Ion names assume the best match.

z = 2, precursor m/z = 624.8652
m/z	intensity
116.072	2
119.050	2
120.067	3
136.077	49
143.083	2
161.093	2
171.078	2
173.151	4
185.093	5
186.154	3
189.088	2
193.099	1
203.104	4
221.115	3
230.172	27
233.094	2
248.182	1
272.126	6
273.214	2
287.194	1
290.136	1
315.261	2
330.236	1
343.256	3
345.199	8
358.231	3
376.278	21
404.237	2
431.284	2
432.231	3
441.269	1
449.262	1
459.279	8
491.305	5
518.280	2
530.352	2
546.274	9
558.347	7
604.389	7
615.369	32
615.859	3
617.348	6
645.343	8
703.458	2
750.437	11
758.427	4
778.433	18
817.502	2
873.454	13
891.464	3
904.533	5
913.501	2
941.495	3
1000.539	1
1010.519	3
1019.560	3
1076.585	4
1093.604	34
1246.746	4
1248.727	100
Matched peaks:
ion	m/z
y1	376.278
y2	491.305
y3	604.389
y4	703.458
y5	817.502
y6	904.533
b1	345.199
b2	432.231
b3	546.274
b4	645.343
b5	758.427
b6	873.454
a2	404.237
a3	518.280
a4	617.348
p-H2O++	615.859
p	1248.727
tag ion	230.172
Proposed sequence: [TMT6plex]-DSNVLDK[TMT6plex]
Posterior probability: 99%
Mods: a TMT 6/10/11-plex tag on the N-terminus and a TMT 6/10/11-plex tag on K7; Monoisotopic mass: 1247.7127 Da; Mass error: +2.5 ppm; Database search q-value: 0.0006; Precursor neutral mass: 1247.716 Da; Residues the ladder does not order: none

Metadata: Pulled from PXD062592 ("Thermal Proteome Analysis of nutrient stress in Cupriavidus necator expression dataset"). Species: Cupriavidus necator H16. Recorded for this sample: strain: H16; material: cells. Proteins were cut into peptides with trypsin. Instrument: Q Exactive. Peaks come from MaxQuant's processed lists, in which most multiply charged fragments are given as 1+.